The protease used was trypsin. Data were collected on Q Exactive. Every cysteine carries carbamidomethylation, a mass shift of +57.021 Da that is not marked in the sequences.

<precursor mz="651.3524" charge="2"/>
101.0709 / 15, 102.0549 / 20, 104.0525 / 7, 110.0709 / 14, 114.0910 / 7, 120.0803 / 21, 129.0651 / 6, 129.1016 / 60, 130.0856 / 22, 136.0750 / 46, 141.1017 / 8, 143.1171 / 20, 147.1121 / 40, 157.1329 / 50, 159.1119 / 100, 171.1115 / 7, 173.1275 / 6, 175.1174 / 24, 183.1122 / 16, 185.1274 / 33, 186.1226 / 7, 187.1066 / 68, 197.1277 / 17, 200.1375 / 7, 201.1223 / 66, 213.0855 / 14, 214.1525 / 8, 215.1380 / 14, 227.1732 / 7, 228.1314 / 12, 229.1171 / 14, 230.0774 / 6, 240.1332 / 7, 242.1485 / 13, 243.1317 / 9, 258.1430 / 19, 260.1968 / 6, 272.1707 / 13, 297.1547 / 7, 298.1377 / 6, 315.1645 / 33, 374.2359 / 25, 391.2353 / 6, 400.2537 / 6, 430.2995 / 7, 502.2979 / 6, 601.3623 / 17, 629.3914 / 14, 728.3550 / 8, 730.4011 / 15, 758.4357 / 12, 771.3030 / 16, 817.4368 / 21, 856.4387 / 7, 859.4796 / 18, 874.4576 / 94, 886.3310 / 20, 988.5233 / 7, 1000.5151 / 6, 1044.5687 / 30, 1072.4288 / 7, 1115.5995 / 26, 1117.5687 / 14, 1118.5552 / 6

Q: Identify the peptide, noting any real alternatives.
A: SVAGIGSEVQNLK
Confidence in the match: 0.90

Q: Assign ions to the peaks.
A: imm(Q) = 101.0709, imm(E) = 102.0549, int(AG) = 129.0651, y1-H2O = 129.1016, y1-NH3 = 130.0856, int(VA-CO) = 143.1171, y1 = 147.1121, a2 = 159.1119, int(VA) = 171.1115, b2 = 187.1066, int(VQ-CO) = 200.1375, int(EV-CO) = 201.1223, int(VQ) = 228.1314, int(EV) = 229.1171, b3-H2O = 240.1332, int(AGI) = 242.1485, b3 = 258.1430, y2 = 260.1968, b4-H2O = 297.1547, b4 = 315.1645, y3 = 374.2359, y4 = 502.2979, y5 = 601.3623, y6 = 730.4011, y7 = 817.4368, y8 = 874.4576, y10 = 1044.5687, y11 = 1115.5995

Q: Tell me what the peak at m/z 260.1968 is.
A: Peak m/z 260.1968 -> y2: the last 2 residues (LK), charge 1+.

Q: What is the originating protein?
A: EF-hand domain-containing protein (MEDL_8617, A0A8S3QA27), residues 196 to 208.

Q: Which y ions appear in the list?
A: y1, y2, y3, y4, y5, y6, y7, y8, y10 and y11.